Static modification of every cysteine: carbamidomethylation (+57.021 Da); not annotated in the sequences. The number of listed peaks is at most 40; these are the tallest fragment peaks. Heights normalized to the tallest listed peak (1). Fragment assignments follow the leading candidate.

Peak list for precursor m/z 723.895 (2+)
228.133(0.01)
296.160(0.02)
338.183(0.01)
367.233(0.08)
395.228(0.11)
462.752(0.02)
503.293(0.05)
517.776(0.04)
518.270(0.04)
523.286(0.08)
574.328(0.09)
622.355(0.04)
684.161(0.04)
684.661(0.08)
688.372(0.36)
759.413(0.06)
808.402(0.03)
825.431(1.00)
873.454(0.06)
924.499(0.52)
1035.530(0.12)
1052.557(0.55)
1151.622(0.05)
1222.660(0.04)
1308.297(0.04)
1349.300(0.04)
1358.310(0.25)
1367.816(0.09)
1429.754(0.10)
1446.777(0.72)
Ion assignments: 228.133: VQ internal, 296.160: b3, 367.233: a4, 395.228: b4, 462.752: y9++, 503.293: y5, 517.776: y10-H2O++, 518.270: y10-NH3++, 523.286: b5, 574.328: y6, 622.355: b6, 688.372: y7, 759.413: b7, 808.402: y8-NH3, 825.431: y8, 873.454: b8, 924.499: y9, 1035.530: y10-NH3, 1052.557: y10, 1151.622: y11, 1222.660: y12, 1446.777: parent
Possible identities: {"(-17.03)-QLAVQVHNAGGTLR": 0.99}
Elemental formula: C62H103N21O19
Theoretical neutral mass: 1445.7739 Da
Cleavages seen: 8 of 13
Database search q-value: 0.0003
Protein match: glycerate dehydrogenase (LOC112294925, A9RE03)
Species: Physcomitrium patens
Observed mass: 1445.775 Da
Order not fixed by the main ion series: Q1-L2, G10-R14

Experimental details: The sample was taken from Physcomitrium patens. Digested with trypsin. What were the spectra measured on? LTQ Orbitrap Velos.